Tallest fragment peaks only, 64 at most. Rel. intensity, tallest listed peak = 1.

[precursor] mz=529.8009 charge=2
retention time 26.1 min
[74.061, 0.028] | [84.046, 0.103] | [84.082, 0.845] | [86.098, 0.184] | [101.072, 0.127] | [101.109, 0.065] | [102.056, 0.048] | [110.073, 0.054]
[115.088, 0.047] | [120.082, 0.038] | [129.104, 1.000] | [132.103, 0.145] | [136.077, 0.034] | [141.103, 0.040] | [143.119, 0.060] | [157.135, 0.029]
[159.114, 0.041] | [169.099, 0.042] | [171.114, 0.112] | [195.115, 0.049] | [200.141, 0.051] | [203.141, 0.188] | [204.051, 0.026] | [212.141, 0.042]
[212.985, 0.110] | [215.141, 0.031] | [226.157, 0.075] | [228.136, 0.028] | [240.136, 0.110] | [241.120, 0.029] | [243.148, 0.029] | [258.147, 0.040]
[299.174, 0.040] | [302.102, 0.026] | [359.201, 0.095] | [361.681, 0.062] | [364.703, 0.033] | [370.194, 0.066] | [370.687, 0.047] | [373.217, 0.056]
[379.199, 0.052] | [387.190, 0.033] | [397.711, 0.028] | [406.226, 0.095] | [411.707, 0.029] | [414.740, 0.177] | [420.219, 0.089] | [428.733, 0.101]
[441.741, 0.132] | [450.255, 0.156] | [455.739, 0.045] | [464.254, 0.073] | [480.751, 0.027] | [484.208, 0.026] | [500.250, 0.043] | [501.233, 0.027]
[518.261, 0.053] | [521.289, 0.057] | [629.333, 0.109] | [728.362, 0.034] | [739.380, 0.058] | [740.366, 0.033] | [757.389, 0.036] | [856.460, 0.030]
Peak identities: y1 +L 132.103; y2 +A 203.141; b2 +KE 258.147; b3 +E 387.190; b4 +N 501.233; b5 +K 629.333; b6 +Q 757.389; b6(2+) 379.199; b7 +V 856.460; b7(2+) 428.733; b8(2+) +A 464.254; b2-H2O 240.136; b2-NH3 241.120; b4-NH3 484.208; b6-H2O 739.380; b6-NH3 740.366; b6-H2O(2+) 370.194; b6-NH3(2+) 370.687; b7-NH3(2+) 420.219; b8-NH3(2+) 455.739; a1 101.109; precursor-NH3(2+) 521.289; int. QVA 299.174; int. ENKQ 500.250; imm. E-H2O 84.046; imm. K-NH3 84.082; imm. L/I 86.098; imm. Q 101.072; imm. E 102.056
Match: KEENKQVAL, 0.99
PTMs: none | Elemental formula: C45H79N13O16 | Calculated monoisotopic mass: 1057.5768 Da | Matched intensity: 49% | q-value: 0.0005 | Species: Homo sapiens | Measured neutral mass: 1057.587 Da | Order not shown by the fragments: K1-E2

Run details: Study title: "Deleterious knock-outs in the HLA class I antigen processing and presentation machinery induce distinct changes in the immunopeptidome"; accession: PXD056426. Sampled organism(s): Homo sapiens. Sample conditions: strain: HAP1; material: cultured cells; extract: HLA class I immunopeptides (W6/32 immunoprecipitation). No protease digestion was performed before the peptides were measured. Recorded with HCD fragmentation (instrument: Q Exactive HF).